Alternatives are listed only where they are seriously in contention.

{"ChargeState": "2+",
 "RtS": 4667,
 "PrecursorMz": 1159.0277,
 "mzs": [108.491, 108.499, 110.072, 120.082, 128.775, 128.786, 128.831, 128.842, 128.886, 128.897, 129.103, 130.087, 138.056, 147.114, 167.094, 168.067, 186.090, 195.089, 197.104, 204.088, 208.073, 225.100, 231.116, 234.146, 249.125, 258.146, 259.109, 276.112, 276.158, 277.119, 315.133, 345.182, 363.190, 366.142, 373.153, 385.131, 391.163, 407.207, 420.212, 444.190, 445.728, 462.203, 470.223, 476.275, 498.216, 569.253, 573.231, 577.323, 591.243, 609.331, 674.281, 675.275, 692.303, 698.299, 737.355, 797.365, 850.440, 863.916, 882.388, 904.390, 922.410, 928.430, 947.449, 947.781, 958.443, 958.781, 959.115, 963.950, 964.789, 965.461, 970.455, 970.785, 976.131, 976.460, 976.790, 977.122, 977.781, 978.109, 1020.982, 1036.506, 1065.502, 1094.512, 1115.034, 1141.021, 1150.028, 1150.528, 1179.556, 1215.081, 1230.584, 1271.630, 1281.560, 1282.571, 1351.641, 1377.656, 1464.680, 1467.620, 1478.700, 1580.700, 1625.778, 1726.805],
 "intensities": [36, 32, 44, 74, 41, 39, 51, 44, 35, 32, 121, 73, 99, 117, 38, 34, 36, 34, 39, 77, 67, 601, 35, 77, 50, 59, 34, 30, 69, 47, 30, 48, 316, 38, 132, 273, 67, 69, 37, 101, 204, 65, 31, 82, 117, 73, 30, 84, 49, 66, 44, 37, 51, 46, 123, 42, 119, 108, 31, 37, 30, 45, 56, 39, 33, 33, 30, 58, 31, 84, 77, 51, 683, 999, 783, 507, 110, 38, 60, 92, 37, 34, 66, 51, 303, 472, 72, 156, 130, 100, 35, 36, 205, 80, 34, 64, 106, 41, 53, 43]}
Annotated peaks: 110.072 imm. H | 120.082 imm. F | 129.103 y1-H2O | 130.087 y1-NH3 | 147.114 y1 | 249.125 a2 | 258.146 y2-H2O | 259.109 b2-H2O | 276.158 y2 | 277.119 b2 | 315.133 int(NAE) | 345.182 y3-H2O | 363.190 y3 | 373.153 b3-H2O | 391.163 b3 | 444.190 b4-H2O | 462.203 b4 | 476.275 y4 | 573.231 b5-H2O | 577.323 y5 | 591.243 b5 | 674.281 b6-H2O | 675.275 b6-NH3 | 692.303 b6 | 737.355 y6 | 850.440 y7 | 863.916 y14(2+) | 922.410 b8-H2O | 928.430 y15(2+) | 947.449 y8-H2O | 963.950 y16(2+) | 965.461 y8 | 1020.982 y17(2+) | 1036.506 y9 | 1094.512 y18(2+) | 1150.028 precursor-H2O(2+) | 1150.528 precursor-NH3(2+) | 1230.584 y10 | 1281.560 b10 | 1282.571 b10 M+1 | 1377.656 y11 | 1467.620 b12 | 1478.700 y12 | 1580.700 b13 | 1625.778 y13 | 1726.805 y14
Sequence: EFNAETFTFH[Carbamidomethyl]ADIC[Carbamidomethyl]TLSEK, good, 90%
PTMs: carbamidomethylation on H10 and carbamidomethylation on C14; Molecular formula: C102H149N25O35S; Theoretical neutral mass: 2316.0369 Da; Intensity explained: 37%; Backbone bonds with an ion: 18 of 18; From protein: Albumin (ALB, P02768); Protein positions: 525-543

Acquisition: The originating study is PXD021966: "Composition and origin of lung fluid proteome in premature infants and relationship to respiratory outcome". Taxonomy: Homo sapiens. Global proteomics of tracheal aspirate and plasma from intubated extremely premature infants with lung injury, to find the composition and origin of lung fluid proteins and candidate biomarkers of later respiratory outcome. This deposit contains tracheal aspirate and plasma runs from different infants. Sample conditions: material: blood plasma; clinical group: intubated premature infant with lung injury. The proteins had been digested by trypsin. Fragmentation: HCD; instrument: Q Exactive.